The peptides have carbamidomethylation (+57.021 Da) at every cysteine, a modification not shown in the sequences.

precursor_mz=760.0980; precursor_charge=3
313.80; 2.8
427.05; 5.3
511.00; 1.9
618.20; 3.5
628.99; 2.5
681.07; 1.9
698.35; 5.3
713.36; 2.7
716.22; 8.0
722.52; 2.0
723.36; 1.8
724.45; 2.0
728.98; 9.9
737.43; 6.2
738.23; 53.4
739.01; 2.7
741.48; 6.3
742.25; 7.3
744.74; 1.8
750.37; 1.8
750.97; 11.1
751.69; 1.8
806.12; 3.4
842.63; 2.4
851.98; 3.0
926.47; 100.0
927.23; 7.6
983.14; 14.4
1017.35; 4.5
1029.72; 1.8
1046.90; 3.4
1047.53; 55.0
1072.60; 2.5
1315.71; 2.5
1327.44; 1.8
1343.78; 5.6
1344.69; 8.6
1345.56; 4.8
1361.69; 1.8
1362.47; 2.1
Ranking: {"AIEIPAGVTVTQQGNAVTVKGPK": "90%"}
Modified residues: none
Calculated monoisotopic mass: 2277.2692 Da
Share of listed intensity explained: 53%
Observed mass: 2277.272 Da
Order taken from the database: A1-I2, P5-A6, G7-V8, T9-V10, T11-V17, T18-K23
Annotated peaks: 628.99: y6, 1327.44: y13, 842.63: y17^2, 926.47: y19^2, 983.14: y20^2, 1047.53: y21^2, 313.80: b3, 427.05: b4, 750.97: b8

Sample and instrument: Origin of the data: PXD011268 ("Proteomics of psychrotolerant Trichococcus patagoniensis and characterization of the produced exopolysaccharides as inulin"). Biological source: Trichococcus patagoniensis. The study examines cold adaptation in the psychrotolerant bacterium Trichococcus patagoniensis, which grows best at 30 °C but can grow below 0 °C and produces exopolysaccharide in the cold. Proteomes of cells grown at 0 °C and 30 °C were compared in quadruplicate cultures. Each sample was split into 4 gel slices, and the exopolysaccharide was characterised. Sample conditions: strain: DSM 18806T; material: cells; treatment: growth at 30 °C; extract: French press lysate, in-gel tryptic digest; fraction: gel slice d. Protein cleavage by trypsin. Acquired on LTQ Orbitrap with CID. Fragment m/z values are accurate only to about 0.5.